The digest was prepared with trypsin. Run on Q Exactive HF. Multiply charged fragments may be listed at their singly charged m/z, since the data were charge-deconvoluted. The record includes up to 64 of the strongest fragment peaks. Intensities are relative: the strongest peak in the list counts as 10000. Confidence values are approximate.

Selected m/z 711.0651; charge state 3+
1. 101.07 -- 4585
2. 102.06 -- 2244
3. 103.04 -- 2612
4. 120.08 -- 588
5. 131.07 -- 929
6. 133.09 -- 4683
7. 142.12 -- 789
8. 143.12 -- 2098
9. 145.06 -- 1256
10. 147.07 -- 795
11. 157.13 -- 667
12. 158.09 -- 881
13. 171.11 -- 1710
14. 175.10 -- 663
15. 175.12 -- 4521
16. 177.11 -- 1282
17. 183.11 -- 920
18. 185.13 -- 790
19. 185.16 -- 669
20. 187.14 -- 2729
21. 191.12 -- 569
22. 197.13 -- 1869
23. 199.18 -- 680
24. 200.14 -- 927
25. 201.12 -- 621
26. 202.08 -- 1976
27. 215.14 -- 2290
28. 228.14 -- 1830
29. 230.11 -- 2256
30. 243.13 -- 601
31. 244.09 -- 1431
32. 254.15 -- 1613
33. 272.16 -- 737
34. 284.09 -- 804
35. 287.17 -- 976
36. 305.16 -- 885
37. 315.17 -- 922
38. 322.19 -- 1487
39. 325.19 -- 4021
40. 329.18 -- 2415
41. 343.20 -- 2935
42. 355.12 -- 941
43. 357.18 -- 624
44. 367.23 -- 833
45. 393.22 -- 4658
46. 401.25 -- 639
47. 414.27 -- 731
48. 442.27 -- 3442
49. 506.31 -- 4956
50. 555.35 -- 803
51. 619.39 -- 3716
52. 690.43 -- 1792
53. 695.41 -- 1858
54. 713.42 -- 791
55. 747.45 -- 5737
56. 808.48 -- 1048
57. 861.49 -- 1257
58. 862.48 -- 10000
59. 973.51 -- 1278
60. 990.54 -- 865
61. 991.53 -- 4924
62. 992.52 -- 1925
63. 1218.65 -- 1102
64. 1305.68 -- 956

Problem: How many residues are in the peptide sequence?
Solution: 21 residues.

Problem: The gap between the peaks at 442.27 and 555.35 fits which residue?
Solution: With a residue mass of 113.08, leucine or isoleucine (L/I) matches the gap of 113.08.

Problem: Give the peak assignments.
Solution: 101.07 [imm Q] | 102.06 [imm E] | 120.08 [imm F] | 143.12 [internal LG-CO] | 145.06 [internal SG] | 157.13 [internal AL-CO] | 158.09 [y1-NH3] | 171.11 [internal LG] | 175.12 [y1] | 183.11 [internal IS-H2O] | 185.13 [internal AL] | 187.14 [a2] | 197.13 [b2-H2O] | 200.14 [internal QV-CO] | 201.12 [internal IS] | 202.08 [internal SGG] | 215.14 [b2] | 228.14 [internal QV] | 230.11 [internal TQ] | 243.13 [internal LE] | 244.09 [internal N[Deamidated]GA] | 254.15 [internal LGT-H2O] | 272.16 [internal LGT] | 305.16 [y2-NH3] | 315.17 [internal ISGG] | 322.19 [y2] | 325.19 [b3-H2O] | 329.18 [internal TQV] | 343.20 [b3] | 357.18 [internal GGLE] | 393.22 [y3] | 414.27 [a4] | 442.27 [b4] | 506.31 [y4] | 555.35 [b5] | 619.39 [y5] | 690.43 [y6] | 695.41 [b7-H2O] | 713.42 [b7] | 747.45 [y7] | 862.48 [y8] | 973.51 [y9-H2O] | 991.53 [y9] | 1218.65 [y12] | 1305.68 [y13]

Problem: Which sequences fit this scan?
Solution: ITQVLGTISGGLEN[Deamidated]GALLAFR, 0.98